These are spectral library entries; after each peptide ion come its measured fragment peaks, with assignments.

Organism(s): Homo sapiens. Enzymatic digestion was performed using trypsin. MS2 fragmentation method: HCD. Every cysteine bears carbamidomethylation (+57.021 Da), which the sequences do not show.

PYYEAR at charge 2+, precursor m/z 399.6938
110.072/59%
111.045/7%
112.087/5% imm. R-NH3
114.092/8%
115.087/5%
120.081/7%
129.054/24%
129.103/38%
136.076/81% imm. Y
143.118/31%
147.066/6%
158.093/22% y1-NH3+
159.113/8%
166.062/8%
171.114/7%
175.120/66% y1+
183.100/14%
199.058/15%
199.074/44%
211.121/27%
213.136/8%
213.994/6%
223.095/9%
229.131/6% y2-NH3+
230.637/32%
233.129/65% a2+
237.135/8%
237.991/5%
241.004/17%
246.157/73% y2+
249.099/5%
261.125/18% b2+
272.977/66%
284.011/9%
284.653/8%
288.205/16%
299.163/19%
305.159/5%
305.993/40%
312.170/7%
314.004/5%
322.189/22%
357.189/14% y3-H2O+
375.201/56% y3+
380.192/5%
405.242/18%
414.217/6%
425.264/25%
431.238/7%
460.269/20%
488.266/52%
498.251/6%
500.026/5%
513.263/14%
514.278/25%
529.299/5%
536.300/6%
538.265/100% y4+
554.307/19%
651.339/6%
652.331/15%
672.420/7%
701.329/87% y5+
786.370/5%
Chance of being right: 0.99

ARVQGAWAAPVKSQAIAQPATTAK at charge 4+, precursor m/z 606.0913
129.103/18% y1-H2O+
130.066/20%
132.081/5%
159.092/43% imm. W
169.098/7% AP internal
169.134/8% PV-CO internal
187.087/12%
197.130/6% PV internal
200.104/9% QA internal
218.151/6% y2+
252.135/8%
258.124/5% AW internal
287.136/6% SQA internal
294.672/12% y6++
319.199/9% y3+
325.224/8% PVK internal
371.214/7%
385.209/10% b7++
398.211/8%
415.232/7% KSQA internal
420.246/11% y4+
420.728/18% b8++
424.220/7%
442.232/6% PATTA internal
455.274/7% b4+
491.283/8% y5+
512.296/12% b5+
528.318/6%
540.316/6% PVKSQ internal
555.338/19% a6+
570.328/7% y6-H2O+
583.332/47% b6+
588.337/100% y6+
609.349/5% b12-H2O++
611.353/29% PVKSQA internal
654.374/8%
657.875/9% y13++
682.390/13%
698.382/6% y7-H2O+
699.369/20% y7-NH3+
711.390/13%
716.397/5% y7+
724.441/13%
725.428/8%
726.409/5%
741.420/11% a7+
747.422/6% y15-NH3++
753.419/6%
755.935/17% y15++
761.418/6% b15++
761.919/7% b15++ iso1
769.412/31% b7+
787.433/30% y8+
791.454/6% y16++
795.477/12%
812.454/10% a8+
840.450/32% b8+
883.492/15% y9-NH3+
900.514/9% y9+
911.487/43% b9+
923.529/6%
971.557/8% y10+
1107.610/10% b11+
1186.645/10% y12+
Chance of being right: 0.99

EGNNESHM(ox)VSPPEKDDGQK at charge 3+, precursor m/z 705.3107
129.103/6% y1-H2O+
130.087/2% y1-NH3+
147.113/6% y1+
169.061/2% b2-H2O+
187.071/1% b2+
225.098/4% SH internal
283.105/4% b3-H2O+
332.194/16% y3+
397.146/2% b4-H2O+
447.223/8% y4+
448.219/2%
458.725/1% y8++
471.206/1% SHM(ox)V internal
484.698/2%
498.245/2% y9-H2O++
506.240/2%
507.250/42% y9++
526.192/5% b5-H2O+
533.207/2%
542.212/6% b10-H2O++
550.766/13% y10++
551.206/2% b10++
551.723/2%
562.247/2% y5+
599.753/2% b11++
606.405/1%
643.623/5%
656.957/2%
662.294/6% y18+++
666.316/1%
670.274/2%
675.296/2%
677.971/12%
678.307/17%
682.295/3%
683.977/14% prec-CH4SO+++
687.959/2%
688.291/2%
693.298/13%
698.634/6%
699.306/100% prec-H2O+++
742.344/5% y13++
777.356/2% y14-NH3++
785.859/10% y14++
825.350/2% b15-H2O++
834.354/4% b15++
850.381/5% y15++
867.380/2%
883.864/2%
891.871/6% b16++
892.880/7%
897.328/2% b8-H2O+
907.415/4% y16++
916.443/14% y8+
984.907/5%
993.420/2%
996.388/1% b9-H2O+
998.415/2%
998.933/1%
1013.496/21% y9+
1083.424/8% b10-H2O+
1100.515/2% y10+
1101.419/9% b10+
1103.408/2%
Chance of being right: 0.99

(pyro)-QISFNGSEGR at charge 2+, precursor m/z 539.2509
101.071/3% imm. Q
102.055/3% imm. E
110.072/4%
120.081/100% imm. F
129.066/4%
129.103/7%
130.065/4%
136.076/17%
137.117/5%
147.113/4%
155.127/6%
158.092/3% y1-NH3+
159.092/15%
161.107/4%
173.056/6%
173.129/6% IS-CO internal
175.119/8% y1+
185.128/9%
189.102/8%
197.129/20% a2+
201.124/4% IS internal
207.113/46% b2-H2O+
217.097/4% SF-H2O internal
225.124/9% b2+
230.077/20%
232.141/17% y2+
235.108/15% SF internal
262.119/9% FN internal
294.144/5% b3-H2O+
298.212/4%
301.115/6%
312.155/17% b3+
349.150/8% SFN internal
361.183/11% y3+
372.192/7%
375.165/6% y7-NH3++
388.689/4%
413.218/8%
418.189/3% y8-H2O++
418.681/4% y8-NH3++
431.230/3%
434.199/7%
441.214/5% b4-H2O+
443.228/4%
448.215/10% y4+
487.227/3% y5-H2O+
505.237/63% y5+
528.247/3%
562.258/5%
584.245/5%
590.290/21%
601.271/4% y6-H2O+
602.253/27% y6-NH3+
619.280/72% y6+
630.246/3%
630.291/4% b6+
633.296/8%
704.335/7%
749.321/9% y7-NH3+
761.417/5%
766.349/11% y7+
776.369/16%
836.350/4% y8-NH3+
853.380/6% y8+
Chance of being right: 0.99

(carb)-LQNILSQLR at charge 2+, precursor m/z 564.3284
120.081/32%
129.102/31% a1+
130.086/8%
131.118/8%
136.076/18%
143.118/5%
147.113/11%
157.097/14% b1+
157.134/9%
158.093/8% y1-NH3+
175.119/37% y1+
183.113/7% LS-H2O internal
185.128/6%
185.165/8%
197.128/6%
199.180/9%
200.139/8% NI-CO internal
201.123/7% LS internal
211.107/7%
217.136/7%
225.098/7%
225.123/3%
226.082/6%
228.134/6% NI internal
233.165/6%
241.227/3%
242.150/19% QL internal
243.109/18% QN internal
260.197/3%
268.129/7% b2-NH3+
271.176/5% y2-NH3+
272.172/9%
285.155/14% b2+
286.139/7%
288.204/11% y2+
311.171/8%
328.198/6%
339.166/10%
356.194/19% QNI internal
379.151/3%
382.172/3% b3-NH3+
399.197/16% b3+
416.262/7% y3+
430.278/11%
443.180/6%
458.181/3%
467.261/6%
477.280/13% y8-H2O++
503.293/54% y4+
512.283/9% b4+
572.762/3%
593.341/13%
616.377/100% y5+
664.376/8%
701.336/5%
722.847/3%
729.463/21% y6+
731.347/7%
777.460/13%
826.477/9% y7-NH3+
843.504/64% y7+
954.543/12% y8-NH3+
971.558/11% y8+
982.524/3%
Chance of being right: 0.99